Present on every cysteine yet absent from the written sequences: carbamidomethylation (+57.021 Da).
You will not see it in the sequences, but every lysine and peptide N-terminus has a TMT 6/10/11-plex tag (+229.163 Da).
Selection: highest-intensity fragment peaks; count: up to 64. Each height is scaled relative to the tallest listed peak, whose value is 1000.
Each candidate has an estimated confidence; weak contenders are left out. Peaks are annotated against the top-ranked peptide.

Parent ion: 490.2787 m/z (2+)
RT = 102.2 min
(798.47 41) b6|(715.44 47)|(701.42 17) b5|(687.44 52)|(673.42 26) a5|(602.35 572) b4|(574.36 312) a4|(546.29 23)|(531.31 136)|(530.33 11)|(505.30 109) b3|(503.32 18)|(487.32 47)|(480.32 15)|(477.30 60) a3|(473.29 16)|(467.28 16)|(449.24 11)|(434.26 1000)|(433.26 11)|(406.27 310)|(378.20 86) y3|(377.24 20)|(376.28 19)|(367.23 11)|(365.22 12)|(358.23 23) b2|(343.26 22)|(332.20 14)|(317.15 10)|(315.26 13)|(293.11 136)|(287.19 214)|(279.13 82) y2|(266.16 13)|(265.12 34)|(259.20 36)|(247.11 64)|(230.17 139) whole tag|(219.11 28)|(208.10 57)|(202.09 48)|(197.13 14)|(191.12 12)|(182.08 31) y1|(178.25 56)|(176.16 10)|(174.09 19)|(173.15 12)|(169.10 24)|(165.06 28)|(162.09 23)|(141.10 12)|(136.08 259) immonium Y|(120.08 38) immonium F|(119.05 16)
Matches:
1. AGFPVPY [0.85]
Modified residues: only the fixed ones | Backbone bonds with an ion: 5 of 6 | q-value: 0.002 | Protein match: Pyruvate phosphate dikinase PEP/pyruvate-binding (Dhaf_1117, B8FZV3) | Location: 33-39 | Order taken from the database: A1-G2

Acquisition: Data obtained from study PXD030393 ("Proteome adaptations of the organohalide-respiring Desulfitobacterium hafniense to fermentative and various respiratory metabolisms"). This one is from Desulfitobacterium hafniense DCB-2. Conditions of this sample: strain: DCB-2; material: cells; extract: OFF-Gel peptide fraction; fraction: 04. Digested with trypsin. Instrument = Orbitrap Fusion Lumos; fragmentation = HCD.